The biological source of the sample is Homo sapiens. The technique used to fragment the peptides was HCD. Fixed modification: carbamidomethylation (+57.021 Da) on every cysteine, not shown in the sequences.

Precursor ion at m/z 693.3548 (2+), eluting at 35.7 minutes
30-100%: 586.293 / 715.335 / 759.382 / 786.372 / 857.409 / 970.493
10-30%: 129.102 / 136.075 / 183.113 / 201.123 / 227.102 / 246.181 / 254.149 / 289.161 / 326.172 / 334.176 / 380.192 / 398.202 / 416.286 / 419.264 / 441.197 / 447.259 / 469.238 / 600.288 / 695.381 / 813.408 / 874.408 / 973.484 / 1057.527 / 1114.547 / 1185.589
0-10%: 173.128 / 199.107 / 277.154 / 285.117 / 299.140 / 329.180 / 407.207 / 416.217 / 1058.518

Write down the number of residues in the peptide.
14 residues.

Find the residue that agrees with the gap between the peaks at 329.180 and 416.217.
Observed 87.037, residue mass 87.032, matched to serine (S).

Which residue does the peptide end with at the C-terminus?
Arginine [R].

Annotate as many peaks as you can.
{"289.161": "y2 +NR", "586.293": "y5 +PAE", "715.335": "y6 +E", "786.372": "y7 +A", "857.409": "y8 +A", "970.493": "y9 +L", "1057.527": "y10 +S", "1114.547": "y11 +G", "1185.589": "y12 +A", "201.123": "b2 +LS", "329.180": "b4 +AG", "416.217": "b5 +S", "183.113": "b2-H2O", "254.149": "b3-H2O", "398.202": "b5-H2O", "173.128": "a2", "199.107": "int. EP-CO", "227.102": "int. EP"}

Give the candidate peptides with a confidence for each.
LSAGSLAAEPAENR
Confidence: firm, 99%